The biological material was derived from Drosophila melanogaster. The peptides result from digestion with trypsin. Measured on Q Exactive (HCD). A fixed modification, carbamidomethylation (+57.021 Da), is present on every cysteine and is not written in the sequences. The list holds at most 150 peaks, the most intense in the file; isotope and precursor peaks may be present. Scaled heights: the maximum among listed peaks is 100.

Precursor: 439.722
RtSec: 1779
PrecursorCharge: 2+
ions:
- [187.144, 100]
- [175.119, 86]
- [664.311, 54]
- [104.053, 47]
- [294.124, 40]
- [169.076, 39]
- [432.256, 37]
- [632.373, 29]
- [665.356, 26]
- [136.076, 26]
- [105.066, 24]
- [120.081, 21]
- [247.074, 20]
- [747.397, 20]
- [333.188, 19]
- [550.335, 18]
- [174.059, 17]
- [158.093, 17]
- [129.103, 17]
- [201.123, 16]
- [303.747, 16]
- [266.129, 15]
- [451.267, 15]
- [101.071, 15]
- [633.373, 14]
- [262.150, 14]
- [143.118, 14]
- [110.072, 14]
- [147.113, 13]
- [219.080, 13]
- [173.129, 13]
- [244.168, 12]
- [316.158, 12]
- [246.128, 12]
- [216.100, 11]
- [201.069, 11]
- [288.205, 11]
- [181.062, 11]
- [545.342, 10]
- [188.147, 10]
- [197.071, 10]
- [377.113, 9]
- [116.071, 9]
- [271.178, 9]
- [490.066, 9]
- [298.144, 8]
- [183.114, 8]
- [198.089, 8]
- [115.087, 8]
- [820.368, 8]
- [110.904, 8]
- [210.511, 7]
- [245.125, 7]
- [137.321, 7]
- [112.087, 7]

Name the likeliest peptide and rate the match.
MDSLVASR - 0.99

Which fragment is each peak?
immonium M 104.053; immonium R-NH3 112.087; y1-NH3 158.093; y1 175.119; a2 219.080; y2-NH3 245.125; b2 247.074; y2 262.150; y3-NH3 316.158; y3 333.188; y4 432.256; y5 545.342; y6 632.373; y6 13C 633.373; y7 747.397

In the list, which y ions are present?
y1, y2, y3, y4, y5, y6 and y7.

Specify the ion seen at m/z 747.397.
The ion y7 accounts for m/z 747.397: the last 7 residues (DSLVASR), charge 1+.

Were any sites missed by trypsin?
The peptide contains none.